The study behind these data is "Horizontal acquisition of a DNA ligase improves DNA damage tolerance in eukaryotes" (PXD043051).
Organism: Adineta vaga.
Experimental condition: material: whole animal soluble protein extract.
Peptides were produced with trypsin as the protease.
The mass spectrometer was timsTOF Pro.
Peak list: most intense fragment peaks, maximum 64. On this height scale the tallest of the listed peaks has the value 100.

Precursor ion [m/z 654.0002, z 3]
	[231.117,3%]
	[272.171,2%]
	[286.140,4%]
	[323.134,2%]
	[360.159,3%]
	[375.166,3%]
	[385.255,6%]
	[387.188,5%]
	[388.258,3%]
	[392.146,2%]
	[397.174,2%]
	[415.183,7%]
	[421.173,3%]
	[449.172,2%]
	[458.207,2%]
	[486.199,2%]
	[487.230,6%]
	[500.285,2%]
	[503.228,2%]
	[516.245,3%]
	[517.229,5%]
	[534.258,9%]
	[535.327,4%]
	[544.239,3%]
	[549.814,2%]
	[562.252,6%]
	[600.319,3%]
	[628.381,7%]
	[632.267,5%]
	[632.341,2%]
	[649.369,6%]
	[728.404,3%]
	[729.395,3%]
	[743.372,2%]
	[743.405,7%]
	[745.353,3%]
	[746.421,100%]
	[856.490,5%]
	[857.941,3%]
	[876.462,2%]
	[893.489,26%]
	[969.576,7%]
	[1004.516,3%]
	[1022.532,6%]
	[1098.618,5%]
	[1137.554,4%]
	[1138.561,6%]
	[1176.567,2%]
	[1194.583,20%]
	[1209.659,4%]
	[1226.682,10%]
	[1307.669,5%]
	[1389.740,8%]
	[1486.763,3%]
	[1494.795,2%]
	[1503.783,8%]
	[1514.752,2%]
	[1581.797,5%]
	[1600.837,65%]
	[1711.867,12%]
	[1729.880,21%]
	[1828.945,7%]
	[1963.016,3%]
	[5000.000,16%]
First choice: MVEPNYQELLDKDIPR [confident]
Mods: none | Elemental formula: C86H138N22O28S | Mass error: +0.8 ppm | Share of listed intensity explained: 43% | Bonds covered: 14 of 15 | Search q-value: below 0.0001
Peak identities: 272.171 [y2]; 385.255 [y3]; 500.285 [y4]; 628.381 [y5]; 743.405 [y6]; 856.490 [y7]; 969.576 [y8]; 1098.618 [y9]; 549.814 [y9^2+]; 1226.682 [y10]; 1389.740 [y11]; 1503.783 [y12]; 1600.837 [y13]; 1729.880 [y14]; 1828.945 [y15]; 231.117 [b2]; 360.159 [b3]; 1209.659 [y10-17]; 1486.763 [y12-17]; 1711.867 [y14-18]; 375.166 [int(PNY)]; 421.173 [int(YQE)]; 503.228 [int(PNYQ)]; 534.258 [int(YQEL)]; 632.267 [int(PNYQE)]; 745.353 [int(PNYQEL)]